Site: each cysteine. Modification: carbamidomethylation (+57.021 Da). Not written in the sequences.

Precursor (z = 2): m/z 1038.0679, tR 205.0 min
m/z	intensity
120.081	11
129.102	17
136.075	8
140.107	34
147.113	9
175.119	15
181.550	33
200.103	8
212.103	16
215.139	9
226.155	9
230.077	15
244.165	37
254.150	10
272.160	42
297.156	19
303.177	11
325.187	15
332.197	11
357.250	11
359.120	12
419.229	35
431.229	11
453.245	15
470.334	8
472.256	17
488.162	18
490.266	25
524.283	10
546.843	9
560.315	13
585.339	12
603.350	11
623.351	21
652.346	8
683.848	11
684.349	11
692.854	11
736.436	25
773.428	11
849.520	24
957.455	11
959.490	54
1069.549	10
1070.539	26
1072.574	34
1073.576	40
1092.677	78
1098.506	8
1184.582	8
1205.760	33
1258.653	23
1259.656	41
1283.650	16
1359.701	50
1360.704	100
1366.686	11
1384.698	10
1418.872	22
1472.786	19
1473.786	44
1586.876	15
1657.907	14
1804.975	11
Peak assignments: {"y1": 175.119, "y2": 303.177, "y5": 560.315, "y7": 773.428, "y9": 959.490, "y10": 1072.574, "y11": 1258.653, "y12": 1359.701, "y13": 1472.786, "b2": 272.160, "b3": 419.229, "b4": 490.266, "b5": 603.350, "b2-H2O": 254.150, "b4-H2O": 472.256, "b5-H2O": 585.339, "a2": 244.165, "internal FAL": 332.197, "immonium F": 120.081, "y10 iso1": 1073.576}
Interpretation: SK(+56.03)FALITWIGENVSGLQR
Reliability: 0.90
Runners-up: none
Chemical formula: C95H151N25O27
Calculated mass: 2074.1211 Da
Precursor error: +0.1 ppm
Share of listed intensity explained: 36%
Backbone bonds with an ion: 12 of 17
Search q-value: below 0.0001
Source protein: Coactosin-like protein (COTL1, Q14019)
Location: 74-91
Observed mass: 2074.121 Da
Order not fixed by the main ion series: S1-K2, G10-E11, N12-V13, S14-L16

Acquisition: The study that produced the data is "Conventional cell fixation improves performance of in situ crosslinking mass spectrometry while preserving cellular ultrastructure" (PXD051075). The study covers Escherichia coli and Homo sapiens. Recorded for this sample: strain: A549; material: cells; treatment: no fixation; dose: 1 mM labeling reagent; time: 30 min labeling; medium: Ham's F-12K with 10% FBS. The digestion used trypsin. Spectra from Orbitrap Eclipse, fragmentation method HCD.